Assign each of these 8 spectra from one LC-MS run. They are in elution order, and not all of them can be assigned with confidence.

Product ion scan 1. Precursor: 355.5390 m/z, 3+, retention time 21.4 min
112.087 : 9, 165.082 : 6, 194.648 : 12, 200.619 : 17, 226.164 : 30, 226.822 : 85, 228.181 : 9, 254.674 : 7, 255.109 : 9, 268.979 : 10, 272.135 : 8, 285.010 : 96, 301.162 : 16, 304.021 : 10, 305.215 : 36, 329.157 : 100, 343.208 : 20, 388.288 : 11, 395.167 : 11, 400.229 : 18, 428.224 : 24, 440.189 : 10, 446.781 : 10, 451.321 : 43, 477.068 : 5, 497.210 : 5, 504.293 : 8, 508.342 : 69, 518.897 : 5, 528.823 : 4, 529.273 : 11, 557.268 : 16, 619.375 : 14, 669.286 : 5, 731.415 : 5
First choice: GDRVEGK[+304.2071]
Match probability: 99%
Formula: C38[13C]7H78N12[15N]2O15 | Bond coverage: 6 of 6
Ions assigned: 112.087 is R-NH3 immonium, 165.082 is b(3)²⁺, 226.164 is y(1)²⁺, 254.674 is y(2)²⁺, 272.135 is int. DR, 301.162 is a(3), 305.215 is intact tag, 329.157 is b(3), 400.229 is a(4), 428.224 is b(4), 446.781 is y(5)²⁺, 451.321 is y(1), 504.293 is y(6)²⁺, 508.342 is y(2), 529.273 is a(5), 557.268 is b(5), 619.375 is y(3)-H2O

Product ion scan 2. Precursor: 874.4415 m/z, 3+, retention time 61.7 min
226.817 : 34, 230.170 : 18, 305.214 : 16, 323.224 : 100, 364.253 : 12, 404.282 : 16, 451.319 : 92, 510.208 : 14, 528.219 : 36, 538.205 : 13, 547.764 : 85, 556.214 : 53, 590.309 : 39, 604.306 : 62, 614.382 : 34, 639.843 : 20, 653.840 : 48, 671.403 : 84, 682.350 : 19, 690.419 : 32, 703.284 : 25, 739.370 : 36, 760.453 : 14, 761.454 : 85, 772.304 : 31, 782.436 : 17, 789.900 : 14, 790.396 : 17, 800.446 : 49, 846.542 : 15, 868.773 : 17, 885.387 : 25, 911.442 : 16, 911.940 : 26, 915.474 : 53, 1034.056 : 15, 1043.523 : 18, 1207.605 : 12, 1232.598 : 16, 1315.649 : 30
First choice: [+304.2071]-YN[-17.0265]GTHFSIVGNTQDEGYK[+304.2071]
Match probability: 65%
Alternatives: other, probability 35%
Ions assigned: 305.214 is intact tag, 451.319 is y(1), 547.764 is b(7)²⁺, 604.306 is b(8)²⁺, 614.382 is y(2), 653.840 is b(9)²⁺, 671.403 is y(3), 682.350 is b(10)²⁺, 739.370 is b(11)²⁺, 782.436 is y(4)-H2O, 789.900 is b(12)²⁺, 790.396 is b(12)²⁺ isotope, 800.446 is y(4), 868.773 is precursor-NH3³⁺, 911.442 is b(14)²⁺, 911.940 is b(14)²⁺ isotope, 915.474 is y(5), 1043.523 is y(6), 1207.605 is b(8), 1315.649 is y(9)

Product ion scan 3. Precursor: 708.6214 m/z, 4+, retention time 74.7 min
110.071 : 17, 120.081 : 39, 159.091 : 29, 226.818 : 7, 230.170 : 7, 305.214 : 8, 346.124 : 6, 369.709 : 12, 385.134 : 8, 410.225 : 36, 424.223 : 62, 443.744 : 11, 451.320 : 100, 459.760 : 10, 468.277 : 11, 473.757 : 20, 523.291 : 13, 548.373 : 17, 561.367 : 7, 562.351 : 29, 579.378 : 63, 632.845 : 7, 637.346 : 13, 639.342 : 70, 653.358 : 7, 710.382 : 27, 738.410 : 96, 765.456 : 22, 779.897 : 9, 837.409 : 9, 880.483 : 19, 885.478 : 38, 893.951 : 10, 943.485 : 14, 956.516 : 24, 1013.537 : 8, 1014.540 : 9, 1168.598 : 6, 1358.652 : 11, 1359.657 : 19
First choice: [+304.2071]-GQYGHVVIDMYPLEPGSNPK[+304.2071] with a sodium ion in place of a proton (+21.982 Da); the site is not settled
Match probability: 90%
Ions assigned: 110.071 is H immonium, 305.214 is intact tag, 424.223 is b(5)²⁺, 451.320 is y(1), 473.757 is b(6)²⁺, 523.291 is b(7)²⁺, 548.373 is y(2), 632.845 is y(9)²⁺, 637.346 is b(9)²⁺, 653.358 is b(3), 710.382 is b(4), 779.897 is y(11)²⁺, 837.409 is y(12)²⁺, 893.951 is y(13)²⁺, 943.485 is y(14)²⁺

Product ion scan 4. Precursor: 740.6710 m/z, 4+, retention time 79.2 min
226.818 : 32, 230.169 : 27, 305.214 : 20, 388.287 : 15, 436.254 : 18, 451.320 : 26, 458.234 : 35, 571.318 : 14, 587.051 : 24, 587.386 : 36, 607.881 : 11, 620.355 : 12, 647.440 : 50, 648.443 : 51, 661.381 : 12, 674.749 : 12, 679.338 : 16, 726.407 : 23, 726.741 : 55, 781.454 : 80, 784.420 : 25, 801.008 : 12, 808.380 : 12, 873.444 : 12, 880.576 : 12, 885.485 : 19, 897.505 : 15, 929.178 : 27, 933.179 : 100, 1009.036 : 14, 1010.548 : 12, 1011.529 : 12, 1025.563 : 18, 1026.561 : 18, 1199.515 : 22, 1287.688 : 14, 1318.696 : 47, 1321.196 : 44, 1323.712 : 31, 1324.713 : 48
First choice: [+304.2071]-MNEEEFDK[+304.2071]LK[+304.2071]PLLGPER with an M+2 precursor
Match probability: 90%
Formula: C114[13C]21H220N26[15N]6O38S | Bond coverage: 7 of 16 | Source protein: Uncharacterized protein (Bd0746, Q6MPU5)
Ions assigned: 305.214 is intact tag, 436.254 is b(1), 458.234 is y(4), 571.318 is y(5), 587.051 is y(10)³⁺, 587.386 is y(10)³⁺ isotope, 679.338 is b(3), 726.407 is b(10)³⁺, 726.741 is b(10)³⁺ isotope, 781.454 is y(7), 808.380 is b(4), 1199.515 is b(7)

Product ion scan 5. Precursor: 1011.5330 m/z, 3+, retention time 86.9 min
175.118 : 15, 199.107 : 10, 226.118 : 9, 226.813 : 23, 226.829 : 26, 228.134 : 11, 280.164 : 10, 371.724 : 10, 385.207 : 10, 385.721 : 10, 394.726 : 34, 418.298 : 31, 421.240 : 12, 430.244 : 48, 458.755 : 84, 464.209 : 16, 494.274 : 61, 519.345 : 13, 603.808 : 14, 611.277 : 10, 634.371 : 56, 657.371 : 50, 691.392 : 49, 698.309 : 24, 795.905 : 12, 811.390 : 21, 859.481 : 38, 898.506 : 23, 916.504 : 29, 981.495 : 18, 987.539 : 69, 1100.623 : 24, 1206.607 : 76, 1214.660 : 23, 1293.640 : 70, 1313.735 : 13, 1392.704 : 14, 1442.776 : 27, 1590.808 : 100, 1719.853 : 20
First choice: [+304.2071]-ITN[+0.9840]GPAGALNVEPTVSPQGLLSFSSDR
Match probability: 99%
Formula: C126[13C]7H215N33[15N]2O45 | Bond coverage: 20 of 26 | Source protein: Tol-Pal system protein TolB (tolB, Q6MRB2)
Ions assigned: 175.118 is y(1), 199.107 is int. PT, 226.118 is int. PQ, 228.134 is int. LN, 385.207 is int. PTVS, 418.298 is b(1), 464.209 is y(4), 519.345 is b(2), 603.808 is y(11)²⁺, 611.277 is y(5), 634.371 is b(3), 691.392 is b(4), 698.309 is y(6), 795.905 is y(15)²⁺, 811.390 is y(7), 859.481 is b(6), 916.504 is b(7), 981.495 is y(9), 987.539 is b(8), 1100.623 is b(9), 1206.607 is y(11), 1214.660 is b(10), 1293.640 is y(12), 1313.735 is b(11), 1392.704 is y(13), 1442.776 is b(12), 1590.808 is y(15), 1719.853 is y(16)

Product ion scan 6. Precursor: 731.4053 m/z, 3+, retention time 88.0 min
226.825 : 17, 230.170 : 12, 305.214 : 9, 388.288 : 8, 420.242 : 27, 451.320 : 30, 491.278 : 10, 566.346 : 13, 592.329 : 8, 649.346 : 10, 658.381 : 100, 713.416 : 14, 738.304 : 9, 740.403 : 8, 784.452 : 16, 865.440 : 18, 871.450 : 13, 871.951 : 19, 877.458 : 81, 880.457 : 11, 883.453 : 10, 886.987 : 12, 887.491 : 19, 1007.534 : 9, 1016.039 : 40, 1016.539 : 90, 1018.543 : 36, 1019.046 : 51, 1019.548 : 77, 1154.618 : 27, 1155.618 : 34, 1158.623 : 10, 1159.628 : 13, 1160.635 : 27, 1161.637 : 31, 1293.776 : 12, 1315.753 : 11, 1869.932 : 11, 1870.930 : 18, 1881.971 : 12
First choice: unidentified

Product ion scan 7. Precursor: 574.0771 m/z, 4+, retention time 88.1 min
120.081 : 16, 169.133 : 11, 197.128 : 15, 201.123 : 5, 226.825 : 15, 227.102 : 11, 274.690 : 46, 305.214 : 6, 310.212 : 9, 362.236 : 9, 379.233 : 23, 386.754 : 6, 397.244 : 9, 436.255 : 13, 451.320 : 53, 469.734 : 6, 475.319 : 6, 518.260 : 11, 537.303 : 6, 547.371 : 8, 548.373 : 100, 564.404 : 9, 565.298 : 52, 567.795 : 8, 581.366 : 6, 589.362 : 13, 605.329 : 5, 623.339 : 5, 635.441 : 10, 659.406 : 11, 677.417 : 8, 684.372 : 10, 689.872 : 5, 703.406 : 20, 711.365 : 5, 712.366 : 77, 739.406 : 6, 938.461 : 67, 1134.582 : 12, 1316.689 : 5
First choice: [+304.2071]-GLNNLVEEFEAHAIK[+304.2071] with an M+1 precursor
Match probability: 99%
Formula: C91[13C]14H168N22[15N]4O30 | Bond coverage: 8 of 14 | Source protein: Transcriptional regulator (dctD, Q6MJ90)
Ions assigned: 120.081 is F immonium, 305.214 is intact tag, 362.236 is b(1), 386.754 is y(4)²⁺, 451.320 is y(1), 475.319 is b(2), 564.404 is y(2), 589.362 is b(3), 635.441 is y(3), 703.406 is b(4)

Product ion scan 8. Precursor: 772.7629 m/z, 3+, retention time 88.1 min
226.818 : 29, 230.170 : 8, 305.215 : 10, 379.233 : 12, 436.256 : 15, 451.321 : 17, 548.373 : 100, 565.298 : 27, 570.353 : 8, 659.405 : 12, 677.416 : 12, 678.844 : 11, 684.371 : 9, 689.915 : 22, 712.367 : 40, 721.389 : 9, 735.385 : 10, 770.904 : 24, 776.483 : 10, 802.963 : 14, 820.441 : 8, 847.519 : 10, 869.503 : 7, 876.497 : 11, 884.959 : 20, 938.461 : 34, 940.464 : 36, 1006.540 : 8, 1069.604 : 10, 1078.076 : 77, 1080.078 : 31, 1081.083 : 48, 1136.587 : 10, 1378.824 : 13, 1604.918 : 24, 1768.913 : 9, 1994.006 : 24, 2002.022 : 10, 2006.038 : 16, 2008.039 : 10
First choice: unidentified

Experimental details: Digestion protease: trypsin. The instrument was Orbitrap Fusion Lumos.